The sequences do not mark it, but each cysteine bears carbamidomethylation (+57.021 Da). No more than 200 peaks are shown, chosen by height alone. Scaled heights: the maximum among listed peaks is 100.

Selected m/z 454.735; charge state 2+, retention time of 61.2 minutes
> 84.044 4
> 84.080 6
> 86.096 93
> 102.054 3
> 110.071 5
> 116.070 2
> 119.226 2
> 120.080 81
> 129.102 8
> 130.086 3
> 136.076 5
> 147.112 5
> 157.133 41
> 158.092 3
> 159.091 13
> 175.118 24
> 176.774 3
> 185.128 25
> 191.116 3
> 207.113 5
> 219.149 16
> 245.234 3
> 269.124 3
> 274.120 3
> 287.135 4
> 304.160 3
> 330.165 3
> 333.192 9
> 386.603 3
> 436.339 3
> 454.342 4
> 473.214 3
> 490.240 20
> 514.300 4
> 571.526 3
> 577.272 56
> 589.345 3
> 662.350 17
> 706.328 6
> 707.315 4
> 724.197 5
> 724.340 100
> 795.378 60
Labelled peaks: 724.340: y5, 86.096: imm. L/I, 120.080: imm. F, 795.378: y6, 577.272: y4, 157.133: a2, 185.128: b2, 175.118: y1, 490.240: y3, 159.091: imm. W, 706.328: y5-H2O, 287.135: y2-NH3, 84.044: imm. E-H2O, 707.315: y5-NH3, 473.214: y3-NH3, 304.160: y2, 102.054: imm. E, 274.120: int(SW), 158.092: y1-NH3
Candidates, best first:
#1 LAFSWER (confidence 99%)
Calculated monoisotopic mass: 907.4552 Da | Bonds covered: 6 of 6 | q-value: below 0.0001 | Taxon: Toxoplasma gondii | Neutral mass: 907.455 Da | Stretches of unproven order: none

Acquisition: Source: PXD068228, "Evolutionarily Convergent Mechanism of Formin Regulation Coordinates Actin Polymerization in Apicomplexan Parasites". The biological source of the sample is Toxoplasma gondii ME49. Digestion of the proteins employed trypsin. Which instrument? Orbitrap Eclipse.